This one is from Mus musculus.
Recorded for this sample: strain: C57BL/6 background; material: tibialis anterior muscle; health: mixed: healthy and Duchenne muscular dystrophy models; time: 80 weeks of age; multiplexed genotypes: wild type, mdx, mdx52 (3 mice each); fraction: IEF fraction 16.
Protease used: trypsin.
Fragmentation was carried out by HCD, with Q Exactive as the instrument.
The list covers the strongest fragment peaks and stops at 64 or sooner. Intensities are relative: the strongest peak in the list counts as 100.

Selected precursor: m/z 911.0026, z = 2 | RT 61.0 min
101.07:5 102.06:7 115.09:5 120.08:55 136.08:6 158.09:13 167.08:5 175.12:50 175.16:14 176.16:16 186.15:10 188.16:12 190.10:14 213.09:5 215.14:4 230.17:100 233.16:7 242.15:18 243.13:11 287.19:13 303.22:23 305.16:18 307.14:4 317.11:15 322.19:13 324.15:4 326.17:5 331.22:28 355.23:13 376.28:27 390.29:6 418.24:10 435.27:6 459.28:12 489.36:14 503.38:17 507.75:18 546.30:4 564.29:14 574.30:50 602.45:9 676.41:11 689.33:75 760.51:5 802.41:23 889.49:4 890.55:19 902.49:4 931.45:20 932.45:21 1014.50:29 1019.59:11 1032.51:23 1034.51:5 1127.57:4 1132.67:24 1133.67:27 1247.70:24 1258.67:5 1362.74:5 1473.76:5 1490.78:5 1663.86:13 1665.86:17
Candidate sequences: {"(tmt)-TQDDIETILQLFR": "99%"}
PTMs: a TMT 6/10/11-plex tag on the N-terminus; Calculated mass: 1819.9883 Da; Precursor error: +1.3 ppm; Explained intensity: 73%; Protein match: KN motif and ankyrin repeat domain-containing protein 2 (Kank2, Q8BX02); Order not fixed by the main ion series: none
Explained peaks: imm. Q (101.07), imm. E (102.06), imm. F (120.08), y_1-NH3 (158.09), y_1 (175.12), int(TI) (215.14), cleaved tag (230.17), int(LQ) (242.15), int(IE) (243.13), a_1 (303.22), y_2-NH3 (305.16), y_2 (322.19), b_1 (331.22), int(ILQ) (355.23), y_3-NH3 (418.24), y_3 (435.27), b_2 (459.28), b_3 (574.30), y_5 (676.41), b_4 (689.33), b_5 (802.41), y_7 (890.55), precursor-NH3²⁺ (902.49), b_6 (931.45), b_6 isotope (932.45), b_7-H2O (1014.50), y_8 (1019.59), b_7 (1032.51), b_8-H2O (1127.57), y_9 (1132.67), y_9 isotope (1133.67), y_10 (1247.70), b_9 (1258.67), y_11 (1362.74), y_12-NH3 (1473.76), y_12 (1490.78)